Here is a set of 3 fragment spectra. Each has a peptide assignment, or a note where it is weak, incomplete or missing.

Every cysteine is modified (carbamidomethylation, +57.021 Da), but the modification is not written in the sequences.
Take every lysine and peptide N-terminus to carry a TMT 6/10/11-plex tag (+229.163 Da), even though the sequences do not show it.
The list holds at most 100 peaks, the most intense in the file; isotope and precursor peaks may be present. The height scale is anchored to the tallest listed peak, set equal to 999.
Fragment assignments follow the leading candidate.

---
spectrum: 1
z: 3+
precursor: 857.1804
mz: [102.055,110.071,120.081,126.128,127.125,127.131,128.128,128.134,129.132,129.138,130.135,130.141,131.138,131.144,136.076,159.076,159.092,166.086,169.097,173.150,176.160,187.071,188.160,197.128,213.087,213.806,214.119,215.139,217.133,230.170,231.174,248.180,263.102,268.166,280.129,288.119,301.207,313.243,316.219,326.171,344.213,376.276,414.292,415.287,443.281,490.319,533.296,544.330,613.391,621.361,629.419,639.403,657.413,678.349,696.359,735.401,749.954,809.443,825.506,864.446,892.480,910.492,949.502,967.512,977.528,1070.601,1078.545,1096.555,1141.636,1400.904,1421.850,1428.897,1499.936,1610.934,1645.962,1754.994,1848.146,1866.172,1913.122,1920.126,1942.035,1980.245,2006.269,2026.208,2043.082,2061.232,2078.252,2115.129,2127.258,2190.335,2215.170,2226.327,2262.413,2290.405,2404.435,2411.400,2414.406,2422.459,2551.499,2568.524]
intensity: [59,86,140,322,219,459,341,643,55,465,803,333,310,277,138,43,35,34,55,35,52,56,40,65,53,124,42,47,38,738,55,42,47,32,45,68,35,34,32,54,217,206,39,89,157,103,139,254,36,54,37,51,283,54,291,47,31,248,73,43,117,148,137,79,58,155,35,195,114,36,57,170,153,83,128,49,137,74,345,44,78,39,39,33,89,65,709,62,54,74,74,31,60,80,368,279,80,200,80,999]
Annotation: immonium E = 102.055, immonium F = 120.081, reporter ion = 126.128, reporter ion = 127.125, reporter ion = 127.131, reporter ion = 128.128, reporter ion = 128.134, reporter ion = 129.132, reporter ion = 129.138, reporter ion = 130.135, reporter ion = 130.141, reporter ion = 131.138, reporter ion = 131.144, immonium W = 159.092, tag ion = 230.170, tag ion iso1 = 231.174, b1 = 301.207, y1 = 376.276, b4 = 544.330, a5 = 629.419, b5-H2O = 639.403, b5 = 657.413, b15-H2O = 1754.994, y15 = 1913.122, y16 = 2026.208
Match: AGVSLAVVTEFAWVLAPRPK
Match probability: 0.45
Competing matches: other, 0.55

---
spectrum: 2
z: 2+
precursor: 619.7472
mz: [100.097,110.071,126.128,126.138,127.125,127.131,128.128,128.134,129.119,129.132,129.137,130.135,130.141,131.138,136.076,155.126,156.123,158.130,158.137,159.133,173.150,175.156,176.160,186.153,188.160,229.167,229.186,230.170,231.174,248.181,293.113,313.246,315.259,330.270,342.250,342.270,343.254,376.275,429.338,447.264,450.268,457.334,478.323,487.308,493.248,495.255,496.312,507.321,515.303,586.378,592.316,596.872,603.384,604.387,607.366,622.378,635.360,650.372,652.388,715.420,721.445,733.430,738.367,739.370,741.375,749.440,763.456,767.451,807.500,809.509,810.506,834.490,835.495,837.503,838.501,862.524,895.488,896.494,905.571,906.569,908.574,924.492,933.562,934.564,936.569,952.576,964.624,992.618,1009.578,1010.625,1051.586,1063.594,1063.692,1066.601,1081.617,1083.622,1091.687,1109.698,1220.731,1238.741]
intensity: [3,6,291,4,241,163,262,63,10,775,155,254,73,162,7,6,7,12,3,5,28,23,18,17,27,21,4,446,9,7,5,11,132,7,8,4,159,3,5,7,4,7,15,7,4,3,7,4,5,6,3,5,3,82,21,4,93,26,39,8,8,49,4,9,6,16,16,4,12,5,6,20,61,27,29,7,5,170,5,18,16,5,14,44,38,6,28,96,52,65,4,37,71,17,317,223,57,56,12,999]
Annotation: none
Match: no confident match

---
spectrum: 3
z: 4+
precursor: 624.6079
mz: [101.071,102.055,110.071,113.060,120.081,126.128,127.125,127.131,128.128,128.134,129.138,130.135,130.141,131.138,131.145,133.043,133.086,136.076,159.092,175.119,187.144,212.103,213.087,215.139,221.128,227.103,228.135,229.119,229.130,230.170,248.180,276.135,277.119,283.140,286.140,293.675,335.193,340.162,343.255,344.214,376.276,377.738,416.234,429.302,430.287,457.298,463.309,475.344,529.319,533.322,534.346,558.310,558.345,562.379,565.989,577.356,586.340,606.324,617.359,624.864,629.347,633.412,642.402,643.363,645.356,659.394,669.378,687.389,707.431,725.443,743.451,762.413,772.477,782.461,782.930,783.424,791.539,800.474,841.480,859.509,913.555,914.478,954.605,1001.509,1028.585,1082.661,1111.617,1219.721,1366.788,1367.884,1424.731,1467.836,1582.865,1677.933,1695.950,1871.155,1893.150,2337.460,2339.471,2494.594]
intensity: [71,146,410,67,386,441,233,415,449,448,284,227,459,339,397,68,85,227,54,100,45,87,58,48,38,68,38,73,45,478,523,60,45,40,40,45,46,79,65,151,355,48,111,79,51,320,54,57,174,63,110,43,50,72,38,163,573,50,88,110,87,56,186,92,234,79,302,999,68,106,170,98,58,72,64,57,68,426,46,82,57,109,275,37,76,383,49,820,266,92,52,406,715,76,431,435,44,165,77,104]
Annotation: none
Match: none found

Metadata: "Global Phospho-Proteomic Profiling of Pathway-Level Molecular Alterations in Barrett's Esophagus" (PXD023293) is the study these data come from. Organism(s): Homo sapiens. Pilot study mapping proteome and phosphoproteome changes in Barrett's esophagus lesions versus paired adjacent normal squamous tissue and biopsies from non-Barrett's patients. Two cohorts of ten biopsies each (discovery, deeply fractionated; validation, shallow) were TMT-multiplexed, with phosphopeptide enrichment. Protease: trypsin. The spectra were recorded on Q Exactive HF-X. Multiply charged fragments may be listed at their singly charged m/z, since the data were charge-deconvoluted.